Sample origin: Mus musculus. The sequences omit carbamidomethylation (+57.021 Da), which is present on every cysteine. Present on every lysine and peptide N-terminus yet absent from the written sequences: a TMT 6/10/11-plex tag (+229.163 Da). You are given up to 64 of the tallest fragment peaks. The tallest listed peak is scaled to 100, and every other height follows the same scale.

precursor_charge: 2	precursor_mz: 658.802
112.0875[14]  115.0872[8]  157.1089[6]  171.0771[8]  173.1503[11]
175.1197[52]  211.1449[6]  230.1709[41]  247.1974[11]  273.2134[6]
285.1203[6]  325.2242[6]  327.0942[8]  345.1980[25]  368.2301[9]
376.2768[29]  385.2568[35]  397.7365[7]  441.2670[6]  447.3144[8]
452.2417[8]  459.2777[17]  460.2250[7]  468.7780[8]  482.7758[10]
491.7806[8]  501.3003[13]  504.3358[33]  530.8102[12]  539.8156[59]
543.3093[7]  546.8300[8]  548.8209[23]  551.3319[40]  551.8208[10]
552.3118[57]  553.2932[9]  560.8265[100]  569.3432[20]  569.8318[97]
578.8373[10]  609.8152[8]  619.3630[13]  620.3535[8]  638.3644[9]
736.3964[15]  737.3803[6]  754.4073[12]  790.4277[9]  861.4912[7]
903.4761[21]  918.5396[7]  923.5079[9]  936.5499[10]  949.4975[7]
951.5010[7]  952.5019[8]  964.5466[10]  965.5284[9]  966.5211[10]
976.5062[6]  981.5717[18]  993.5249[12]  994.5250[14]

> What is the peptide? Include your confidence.
DRS[Phospho]PS[Phospho]PLR
ID confidence: 99%

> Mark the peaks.
112.0875 imm(R-NH3) | 157.1089 y1-H2O | 175.1197 y1 | 230.1709 cleaved tag | 345.1980 b1 | 368.2301 y3-NH3 | 385.2568 y3 | 501.3003 b2 | 551.3319 y5-H3PO4 | 609.8152 p-H3PO4^2+

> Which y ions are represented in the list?
y1 and y3.

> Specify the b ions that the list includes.
b1 and b2.

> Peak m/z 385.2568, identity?
At m/z 385.2568: y3, corresponding to the last 3 residues (PLR), charge 1+.

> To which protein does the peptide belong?
Calcium-regulated heat stable protein 1 (Carhsp1, Q9CR86), residues 29 to 36.